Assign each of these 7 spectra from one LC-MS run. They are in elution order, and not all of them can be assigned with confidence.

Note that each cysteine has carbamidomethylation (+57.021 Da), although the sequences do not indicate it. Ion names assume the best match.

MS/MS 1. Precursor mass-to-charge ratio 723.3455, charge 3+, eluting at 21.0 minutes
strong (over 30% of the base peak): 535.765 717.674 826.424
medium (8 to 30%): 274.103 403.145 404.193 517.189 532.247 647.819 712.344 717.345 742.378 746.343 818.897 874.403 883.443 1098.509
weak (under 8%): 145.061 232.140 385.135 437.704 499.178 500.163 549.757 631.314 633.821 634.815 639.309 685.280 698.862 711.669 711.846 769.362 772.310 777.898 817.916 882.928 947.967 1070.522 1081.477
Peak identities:
232.140  y2 +GR
404.193  y4 +GD
532.247  y5 +Q
631.314  y6 +V
746.343  y7 +D
874.403  y8 +Q
437.704  y8^2
1070.522  y10 +PV
535.765  y10^2
634.815  y12^2 +PT
698.862  y13^2 +K
742.378  y14^2 +S
777.898  y15^2 +A
826.424  y16^2 +P
883.443  y17^2 +N
947.967  y18^2 +E
145.061  b2 +SG
274.103  b3 +E
403.145  b4 +E
517.189  b5 +N
685.280  b7 +PA
772.310  b8 +S
1098.509  b11 +KPT
549.757  b11^2
647.819  b13^2 +PV
711.846  b14^2 +Q
769.362  b15^2 +D
818.897  b16^2 +V
882.928  b17^2 +Q
817.916  y16-17^2
385.135  b4-18
499.178  b5-18
500.163  b5-17
1081.477  b11-17
639.309  b13-17^2
717.345  parent-18^3
717.674  parent-17^3
712.344  b14^2 13C
Assignment: SGEENPASKPTPVQDVQGDGR 99%

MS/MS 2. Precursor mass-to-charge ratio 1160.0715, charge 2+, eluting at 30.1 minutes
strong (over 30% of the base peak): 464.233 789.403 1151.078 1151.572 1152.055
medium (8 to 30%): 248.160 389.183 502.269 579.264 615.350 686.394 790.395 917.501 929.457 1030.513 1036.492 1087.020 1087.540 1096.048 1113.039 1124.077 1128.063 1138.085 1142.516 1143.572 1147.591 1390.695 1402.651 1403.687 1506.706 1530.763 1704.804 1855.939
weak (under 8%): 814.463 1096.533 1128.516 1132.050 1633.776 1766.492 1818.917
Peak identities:
248.160  y2 +TK
464.233  y4 +SE
579.264  y5 +D
789.403  y7 +PI
917.501  y8 +K
1147.591  y10 +TE
1390.695  y12 +NE
1633.776  y14 +QD
1704.804  y15 +A
389.183  b3 +PYQ
502.269  b4 +L
615.350  b5 +I
686.394  b6 +A
814.463  b7 +Q
929.457  b8 +D
1402.651  b12
1530.763  b13 +K
1855.939  b16 +PID
1036.492  b18^2 +SE
1087.020  b19^2 +T
1151.078  parent-18^2
1151.572  parent-17^2
Assignment: PYQLIAQDNETEKPIDSETK 99%

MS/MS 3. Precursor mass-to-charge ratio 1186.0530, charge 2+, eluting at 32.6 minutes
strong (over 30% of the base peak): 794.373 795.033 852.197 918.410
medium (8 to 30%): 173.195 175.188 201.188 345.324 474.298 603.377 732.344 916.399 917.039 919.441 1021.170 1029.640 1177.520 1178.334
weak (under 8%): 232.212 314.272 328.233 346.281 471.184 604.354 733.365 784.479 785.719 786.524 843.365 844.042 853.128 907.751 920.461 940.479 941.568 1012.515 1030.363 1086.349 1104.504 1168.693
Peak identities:
732.344  y6
918.410  y8 +GE
794.373  y14^2
916.399  y16^2 +ED
940.479  b8
843.365  y15-17^2
1177.520  parent-17^2
Assignment: SLLPEEDRNNVGEGEEEELGR 90%

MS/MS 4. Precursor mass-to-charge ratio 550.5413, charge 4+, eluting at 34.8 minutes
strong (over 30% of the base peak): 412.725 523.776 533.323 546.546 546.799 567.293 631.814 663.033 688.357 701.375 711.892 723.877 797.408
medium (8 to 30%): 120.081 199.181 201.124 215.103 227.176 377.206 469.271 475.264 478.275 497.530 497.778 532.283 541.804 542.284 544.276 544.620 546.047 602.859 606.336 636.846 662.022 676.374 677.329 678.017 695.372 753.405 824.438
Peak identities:
523.776  y11^2
567.293  y12^2 +S
631.814  y13^2 +E
688.357  y14^2 +L
723.877  y15^2 +A
797.408  y16^2 +F
478.275  b4
606.336  b5 +Q
753.405  b6 +F
377.206  b6^2
824.438  b7 +A
412.725  b7^2
469.271  b8^2 +L
199.181  int LL-28
227.176  int LL
120.081  immonium F
Assignment: NHLLQFALESPAKSPASSSSK 90%

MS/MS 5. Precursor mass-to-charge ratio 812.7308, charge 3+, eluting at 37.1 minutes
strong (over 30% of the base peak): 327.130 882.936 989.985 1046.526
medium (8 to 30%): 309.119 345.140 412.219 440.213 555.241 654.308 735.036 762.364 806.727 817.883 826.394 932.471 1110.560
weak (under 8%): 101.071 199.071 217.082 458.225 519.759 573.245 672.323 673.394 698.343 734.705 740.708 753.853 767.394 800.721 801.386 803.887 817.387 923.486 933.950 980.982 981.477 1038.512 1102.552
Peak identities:
673.394  y6
923.486  y8 +SY
1038.512  y9 +D
519.759  y9^2
698.343  y12^2 +DEL
762.364  y13^2 +Q
826.394  y14^2 +Q
882.936  y15^2 +L
932.471  y16^2 +V
989.985  y17^2 +D
1046.526  y18^2 +I
1110.560  y19^2 +Q
740.708  y19^3
217.082  b2 +ES
345.140  b3 +Q
458.225  b4 +I
573.245  b5 +D
672.323  b6 +V
753.853  y13-17^2
817.387  y14-18^2
817.883  y14-17^2
980.982  y17-18^2
981.477  y17-17^2
199.071  b2-18
327.130  b3-18
440.213  b4-18
555.241  b5-18
654.308  b6-18
767.394  b7-18
806.727  parent-18^3
101.071  immonium Q
Assignment: ESQIDVLQQDELDSYPDSVKK 99%

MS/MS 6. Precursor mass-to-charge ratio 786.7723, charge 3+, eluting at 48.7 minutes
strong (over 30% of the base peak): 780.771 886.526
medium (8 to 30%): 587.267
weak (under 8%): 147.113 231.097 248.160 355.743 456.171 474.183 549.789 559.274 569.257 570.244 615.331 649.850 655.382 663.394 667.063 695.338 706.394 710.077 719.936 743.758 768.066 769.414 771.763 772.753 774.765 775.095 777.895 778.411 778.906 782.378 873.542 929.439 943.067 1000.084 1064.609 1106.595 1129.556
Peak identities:
147.113  y1 +K
248.160  y2 +T
873.542  y8
663.394  y12^2
719.936  y13^2 +L
886.526  y16^2 +PVH
943.067  y17^2 +I
1000.084  y18^2 +N
667.063  y18^3
1064.609  y19^2 +E
710.077  y19^3
743.758  y20^3 +T
231.097  b2 +ET
474.183  b4 +EN
587.267  b5 +I
778.906  b14^2
1106.595  b20^2
456.171  b4-18
569.257  b5-18
570.244  b5-17
559.274  a5
780.771  parent-18^3
Assignment: ETENIPVHLPNIQALKEALTK 99%

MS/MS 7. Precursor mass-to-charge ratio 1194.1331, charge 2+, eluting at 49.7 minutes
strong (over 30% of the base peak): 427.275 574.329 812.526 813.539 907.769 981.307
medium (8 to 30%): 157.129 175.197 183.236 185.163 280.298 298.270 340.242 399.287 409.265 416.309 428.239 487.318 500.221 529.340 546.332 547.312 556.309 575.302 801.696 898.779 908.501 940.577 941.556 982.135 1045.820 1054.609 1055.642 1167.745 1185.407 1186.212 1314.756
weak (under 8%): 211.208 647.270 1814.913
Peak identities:
529.340  y4
940.577  y8
Assignment: SPIEFPDTADFLNKPSVILQR 60%

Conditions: Which fragmentation method? HCD. Origin: chemical peptide synthesis.